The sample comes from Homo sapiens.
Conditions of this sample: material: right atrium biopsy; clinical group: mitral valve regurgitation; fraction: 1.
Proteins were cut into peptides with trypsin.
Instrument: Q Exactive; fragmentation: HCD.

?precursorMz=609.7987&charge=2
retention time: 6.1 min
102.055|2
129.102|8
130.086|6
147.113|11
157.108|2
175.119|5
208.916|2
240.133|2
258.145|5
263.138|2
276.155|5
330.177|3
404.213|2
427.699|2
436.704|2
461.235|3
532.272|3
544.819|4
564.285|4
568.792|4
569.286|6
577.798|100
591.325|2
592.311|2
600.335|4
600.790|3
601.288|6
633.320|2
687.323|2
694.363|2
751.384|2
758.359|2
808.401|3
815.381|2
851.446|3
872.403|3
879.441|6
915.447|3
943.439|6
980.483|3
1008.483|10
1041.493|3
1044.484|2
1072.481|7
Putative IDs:
* RM[Oxidation]GPGATAGGAEK, 0.99
Modifications: oxidation on M2; Calculated monoisotopic mass: 1217.5823 Da; Error: +0.5 ppm; Matched intensity: 81%; Cleavages seen: 8 of 12; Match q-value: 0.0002; Protein: Ras-related protein Rab-1A (RAB1A, P62820); Measured neutral mass: 1217.583 Da
Peak assignments:
102.055,immonium E
129.102,y1-H2O
130.086,y1-NH3
147.113,y1
258.145,y2-H2O
276.155,y2
404.213,y4
427.699,b10-H2O^2
436.704,b10^2
461.235,y5
532.272,y6
577.798,parent-CH4SO^2
600.790,parent-H2O^2
601.288,parent-NH3^2
633.320,y7
687.323,b7
694.363,b8-CH4SO
751.384,b9-CH4SO
758.359,b8
808.401,b10-CH4SO
815.381,b9
872.403,b10
879.441,b11-CH4SO
915.447,y11
943.439,b11
1008.483,b12-CH4SO
1044.484,y12-H2O
1072.481,b12